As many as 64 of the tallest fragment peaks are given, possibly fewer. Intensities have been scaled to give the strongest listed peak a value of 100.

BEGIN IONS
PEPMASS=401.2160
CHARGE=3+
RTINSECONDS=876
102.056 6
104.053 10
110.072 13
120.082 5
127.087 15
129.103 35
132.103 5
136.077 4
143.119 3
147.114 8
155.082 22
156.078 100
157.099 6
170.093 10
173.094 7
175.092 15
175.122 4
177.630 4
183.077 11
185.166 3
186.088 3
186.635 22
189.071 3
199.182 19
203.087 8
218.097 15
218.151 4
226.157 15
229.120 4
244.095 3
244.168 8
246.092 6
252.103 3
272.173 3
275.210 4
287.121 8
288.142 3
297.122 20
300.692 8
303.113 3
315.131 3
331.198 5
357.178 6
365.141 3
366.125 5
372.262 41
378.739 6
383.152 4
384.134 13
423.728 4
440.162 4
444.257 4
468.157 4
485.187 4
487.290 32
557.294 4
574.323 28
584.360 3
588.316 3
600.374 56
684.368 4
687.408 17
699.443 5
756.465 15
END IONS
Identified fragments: a1 102.056; imm(M) 104.053; y1-H2O 129.103; y1 147.114; a2 173.094; b2-H2O 183.077; y3++ 186.635; y2 275.210; b3-H2O 297.122; y5++ 300.692; int(NMG) 303.113; b3 315.131; y3 372.262; y7++ 378.739; y8++ 444.257; b5-H2O 485.187; y4 487.290; y5 600.374; y6 699.443; y7 756.465
Call: EANMGVLDPKK, probability 0.99
Elemental formula: C51H88N14O17S
Theoretical neutral mass: 1200.6173 Da
Precursor mass error: +7.4 ppm
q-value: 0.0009
Neutral mass: 1200.626 Da
Specificity: one end was not made by the enzyme
Stretches of unproven order: E1-N3

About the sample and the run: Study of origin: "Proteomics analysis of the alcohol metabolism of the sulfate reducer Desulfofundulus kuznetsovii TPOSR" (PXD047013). This one is from Desulfofundulus sp. TPOSR. Experimental condition: strain: TPOSR (DSM 110707); genome: GCF_011393055.1; material: cells; treatment: methanol (20 mM) as electron donor; time: mid-exponential phase. Digestion protease: trypsin. Note that the data were acquired on Orbitrap Exploris 480 with HCD fragmentation.